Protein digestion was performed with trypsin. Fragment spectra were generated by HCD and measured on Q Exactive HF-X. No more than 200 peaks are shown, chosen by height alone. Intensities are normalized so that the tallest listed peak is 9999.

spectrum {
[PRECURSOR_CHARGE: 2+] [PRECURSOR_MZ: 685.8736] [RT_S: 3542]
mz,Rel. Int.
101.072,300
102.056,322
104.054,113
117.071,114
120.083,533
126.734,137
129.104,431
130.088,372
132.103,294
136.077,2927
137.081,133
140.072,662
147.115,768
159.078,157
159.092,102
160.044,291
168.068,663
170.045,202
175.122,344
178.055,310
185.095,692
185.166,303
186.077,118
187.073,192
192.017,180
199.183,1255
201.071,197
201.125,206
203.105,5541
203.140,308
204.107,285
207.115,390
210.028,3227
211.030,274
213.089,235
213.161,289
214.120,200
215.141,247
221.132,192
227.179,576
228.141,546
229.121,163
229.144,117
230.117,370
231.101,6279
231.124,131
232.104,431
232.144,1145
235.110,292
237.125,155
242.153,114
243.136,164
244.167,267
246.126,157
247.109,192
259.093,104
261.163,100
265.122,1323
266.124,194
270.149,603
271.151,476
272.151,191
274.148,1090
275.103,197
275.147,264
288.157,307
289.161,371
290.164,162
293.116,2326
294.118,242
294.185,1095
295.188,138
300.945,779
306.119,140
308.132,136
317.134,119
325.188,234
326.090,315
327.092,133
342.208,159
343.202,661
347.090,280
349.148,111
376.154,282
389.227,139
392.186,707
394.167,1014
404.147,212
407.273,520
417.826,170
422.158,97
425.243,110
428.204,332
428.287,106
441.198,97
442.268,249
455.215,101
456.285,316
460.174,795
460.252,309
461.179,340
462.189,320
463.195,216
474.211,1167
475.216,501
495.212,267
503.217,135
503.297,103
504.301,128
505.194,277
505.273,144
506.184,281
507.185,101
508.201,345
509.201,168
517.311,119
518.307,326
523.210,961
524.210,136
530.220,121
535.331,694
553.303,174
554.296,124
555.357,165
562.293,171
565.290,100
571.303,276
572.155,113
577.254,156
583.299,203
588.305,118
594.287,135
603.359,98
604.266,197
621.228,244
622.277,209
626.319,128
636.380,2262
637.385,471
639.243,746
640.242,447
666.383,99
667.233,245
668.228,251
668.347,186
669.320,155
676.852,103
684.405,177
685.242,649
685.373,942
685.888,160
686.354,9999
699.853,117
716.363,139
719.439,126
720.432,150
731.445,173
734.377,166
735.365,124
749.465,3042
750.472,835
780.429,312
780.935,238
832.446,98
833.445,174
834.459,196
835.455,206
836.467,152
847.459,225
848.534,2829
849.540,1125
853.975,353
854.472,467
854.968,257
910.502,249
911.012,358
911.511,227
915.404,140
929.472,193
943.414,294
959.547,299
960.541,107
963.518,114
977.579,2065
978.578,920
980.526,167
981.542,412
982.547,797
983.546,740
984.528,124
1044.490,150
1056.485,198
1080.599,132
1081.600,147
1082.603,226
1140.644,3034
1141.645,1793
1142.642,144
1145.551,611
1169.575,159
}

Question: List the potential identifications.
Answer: TEYEVLTQIFK, probability 99%

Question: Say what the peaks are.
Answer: b2 (231.101), a2 (203.105), y6 (749.465), y9 (1140.644), immonium Y (136.077), y7 (848.534), int(EY) (293.116), y5 (636.380), y8 (977.579), y9 isotope (1141.645), int(EY-CO) (265.122), y7 isotope (849.540), y2 (294.185), b3 (394.167), b4 (523.210), y8 isotope (978.578), y6 isotope (750.472), y1 (147.115), int(YEV) (392.186), y4 (535.331), int(LTQ) (343.202), immonium F (120.083), y3 (407.273), y5 isotope (637.385), b2 isotope (232.104), y1-H2O (129.104), y1-NH3 (130.088), int(TQ) (230.117), y4-NH3 (518.307), immonium E (102.056), int(LTQI) (456.285), int(VL-CO) (185.166), immonium Q (101.072), int(VL) (213.161), a2 isotope (204.107), b3-H2O (376.154), a4 (495.212), int(VLTQ) (442.268), int(LT) (215.141), int(EY) isotope (294.118), b2-H2O (213.089), b5 (622.277), int(EV-CO) (201.125), b5-H2O (604.266), int(EY-CO) isotope (266.124), int(EV) (229.121), int(EVL) (342.208), y9 2nd isotope (1142.642), int(YEVL) (505.273), y2 isotope (295.188), b4 isotope (524.210), a5 (594.287), immonium Y isotope (137.081), b6 (735.365), int(QI) (242.153), int(IF) (261.163)

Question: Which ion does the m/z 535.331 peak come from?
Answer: The ion y4 gives the peak at m/z 535.331; it corresponds to the last 4 residues (QIFK), charge 1+.

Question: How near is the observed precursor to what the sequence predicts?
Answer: The computed m/z is 685.8637; the error is therefore +14.4 ppm.

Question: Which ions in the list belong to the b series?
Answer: b2, b3, b4, b5 and b6.